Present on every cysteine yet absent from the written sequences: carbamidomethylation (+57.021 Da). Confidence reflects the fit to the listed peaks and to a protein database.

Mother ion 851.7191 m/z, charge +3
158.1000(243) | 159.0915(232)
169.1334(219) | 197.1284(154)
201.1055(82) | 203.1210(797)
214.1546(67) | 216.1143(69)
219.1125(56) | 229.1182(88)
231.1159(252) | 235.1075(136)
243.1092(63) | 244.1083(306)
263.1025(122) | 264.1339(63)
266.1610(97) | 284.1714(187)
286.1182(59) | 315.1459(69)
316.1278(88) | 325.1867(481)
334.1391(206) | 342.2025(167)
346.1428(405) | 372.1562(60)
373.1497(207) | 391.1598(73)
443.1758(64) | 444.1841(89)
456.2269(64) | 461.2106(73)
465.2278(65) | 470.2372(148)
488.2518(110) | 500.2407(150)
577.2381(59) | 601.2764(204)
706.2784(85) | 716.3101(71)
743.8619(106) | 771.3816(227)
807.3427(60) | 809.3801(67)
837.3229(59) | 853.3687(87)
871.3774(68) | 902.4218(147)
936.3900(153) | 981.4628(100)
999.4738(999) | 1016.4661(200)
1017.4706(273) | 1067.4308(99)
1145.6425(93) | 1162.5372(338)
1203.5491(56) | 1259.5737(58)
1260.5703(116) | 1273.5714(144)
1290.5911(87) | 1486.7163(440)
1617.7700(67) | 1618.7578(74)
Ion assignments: 999.4738 = y_9, 203.1210 = a_2, 325.1867 = PVQ internal, 1486.7163 = y_13, 346.1428 = b_3, 1162.5372 = y_10, 244.1083 = GW internal, 231.1159 = b_2, 159.0915 = imm. W, 771.3816 = y_7, 169.1334 = PV-CO internal, 373.1497 = GWE internal, 334.1391 = DFA internal, 601.2764 = y_5, 284.1714 = y_2, 197.1284 = PV internal, 936.3900 = b_8, 500.2407 = y_9++, 470.2372 = y_4, 902.4218 = y_8, 1273.5714 = y_11-NH3, 235.1075 = DF-CO internal, 263.1025 = DF internal, 488.2518 = PVQY internal, 743.8619 = y_13++, 981.4628 = y_9-H2O, 1067.4308 = b_9, 266.1610 = y_2-H2O, 444.1841 = AGWE internal, 316.1278 = WE internal, 1290.5911 = y_11, 391.1598 = DFAG internal, 315.1459 = AGW internal, 216.1143 = GW-CO internal, 1617.7700 = y_14, 809.3801 = y_14++, 456.2269 = MPVQ internal, 807.3427 = b_7, 219.1125 = FA internal
Match: MVDFAGWEMPVQYPMGIMGEHK (near certain, 99%)
Modified residues: none
Formula: C115H169N27O31S4
Cleavages seen: 13 of 21
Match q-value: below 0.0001
Protein match: aminomethyltransferase (gcvT, Q5LLH0)
Location: 21-42

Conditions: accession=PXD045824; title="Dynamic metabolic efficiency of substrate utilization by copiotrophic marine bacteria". Organisms in this study: Alteromonas macleodii and Ruegeria pomeroyi DSS-3. Experimental condition: strain: DSS-3; material: cells; medium: glucose + acetate. The enzyme used for digestion was trypsin. Measurements were performed with Orbitrap Fusion as the instrument.